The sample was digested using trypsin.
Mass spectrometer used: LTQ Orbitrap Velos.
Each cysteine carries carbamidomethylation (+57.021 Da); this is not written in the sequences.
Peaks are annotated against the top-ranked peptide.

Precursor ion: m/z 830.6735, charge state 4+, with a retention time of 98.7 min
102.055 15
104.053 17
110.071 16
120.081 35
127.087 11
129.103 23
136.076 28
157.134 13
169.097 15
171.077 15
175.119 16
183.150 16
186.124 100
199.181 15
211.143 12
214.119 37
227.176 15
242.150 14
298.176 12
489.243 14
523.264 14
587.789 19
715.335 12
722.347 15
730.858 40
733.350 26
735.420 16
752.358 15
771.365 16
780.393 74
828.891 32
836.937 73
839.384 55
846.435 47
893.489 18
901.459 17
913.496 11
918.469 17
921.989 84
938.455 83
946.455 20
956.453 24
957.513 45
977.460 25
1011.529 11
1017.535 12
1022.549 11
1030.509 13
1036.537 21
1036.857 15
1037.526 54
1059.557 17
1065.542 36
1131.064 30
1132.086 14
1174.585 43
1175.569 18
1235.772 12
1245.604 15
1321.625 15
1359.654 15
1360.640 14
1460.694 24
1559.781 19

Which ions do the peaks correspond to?
175.12 y1 +R, 752.36 y8, 839.38 y9 +S, 938.46 y10 +V, 1037.53 y11 +V, 1174.59 y12 +H, 587.79 y12^2+, 1245.60 y13 +A, 1359.65 y14 +N, 1460.69 y15 +T, 730.86 y15^2+, 1559.78 y16 +V, 780.39 y16^2+, 836.94 y17^2+ +I, 893.49 y18^2+ +L, 921.99 y19^2+ +G, 957.51 y20^2+ +A, 1065.54 y22^2+ +SE, 1131.06 y23^2+ +M, 214.12 b2 +NV, 946.46 b10, 1059.56 b11 +I, 722.35 y15-NH3^2+, 186.12 a2, 918.47 a10, 183.15 int. PL-CO, 199.18 int. LI-CO, 211.14 int. PL, 227.18 int. LI, 242.15 int. AGL, 298.18 int. PLS, 102.06 imm E, 104.05 imm M, 110.07 imm H, 120.08 imm F

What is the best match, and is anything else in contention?
NVPLSSGSGFIMSEAGLIVTNAHVVSSSSTASGR
Match confidence: confident